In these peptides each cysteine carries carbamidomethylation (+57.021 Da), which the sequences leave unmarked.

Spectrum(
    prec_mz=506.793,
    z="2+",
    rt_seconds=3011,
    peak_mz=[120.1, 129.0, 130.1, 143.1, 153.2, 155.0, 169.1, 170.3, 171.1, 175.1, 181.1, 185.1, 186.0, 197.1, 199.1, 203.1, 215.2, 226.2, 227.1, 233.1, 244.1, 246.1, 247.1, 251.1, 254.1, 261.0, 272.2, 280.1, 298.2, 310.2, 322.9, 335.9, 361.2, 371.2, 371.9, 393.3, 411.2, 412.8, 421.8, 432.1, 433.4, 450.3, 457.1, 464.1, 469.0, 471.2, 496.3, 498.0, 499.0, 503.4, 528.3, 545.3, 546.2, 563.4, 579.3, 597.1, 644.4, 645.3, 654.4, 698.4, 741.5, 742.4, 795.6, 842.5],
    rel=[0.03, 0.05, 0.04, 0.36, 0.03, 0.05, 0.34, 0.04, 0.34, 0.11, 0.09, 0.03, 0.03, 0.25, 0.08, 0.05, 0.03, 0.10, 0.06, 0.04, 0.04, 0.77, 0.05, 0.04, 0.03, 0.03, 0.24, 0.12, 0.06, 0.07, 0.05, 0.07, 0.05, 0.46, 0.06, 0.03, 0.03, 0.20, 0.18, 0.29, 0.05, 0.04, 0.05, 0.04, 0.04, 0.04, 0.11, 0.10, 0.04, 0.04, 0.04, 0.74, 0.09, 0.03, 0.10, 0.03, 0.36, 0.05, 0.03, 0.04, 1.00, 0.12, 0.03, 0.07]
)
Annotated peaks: 175.1 [y1], 246.1 [y2], 361.2 [y3], 432.1 [y4], 545.3 [y5], 644.4 [y6], 741.5 [y7], 371.2 [y7 2+], 842.5 [y8], 421.8 [y8 2+], 171.1 [b2], 272.2 [b3], 528.3 [y5-NH3], 412.8 [y8-H2O 2+], 153.2 [b2-H2O], 254.1 [b3-H2O], 450.3 [b5-H2O], 563.4 [b6-H2O], 143.1 [a2], 244.1 [a3], 498.0 [p-H2O 2+], 546.2 [y5 isotope], 645.3 [y6 isotope], 742.4 [y7 isotope]
Rank 1: GLTPVLADAR (0.99)
Share of listed intensity explained: 69% | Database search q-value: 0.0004 | From protein: Formamidopyrimidine-DNA glycosylase (mutM, A0A147I189) | Precursor neutral mass: 1011.571 Da

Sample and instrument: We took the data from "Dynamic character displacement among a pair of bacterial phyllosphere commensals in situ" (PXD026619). The study covers Rhizobium sp. Leaf68 and Sphingomonas sp. Leaf257. Protease used: trypsin. Note that the data were acquired on Orbitrap Fusion with HCD fragmentation. Fragment m/z values are accurate only to about 0.5.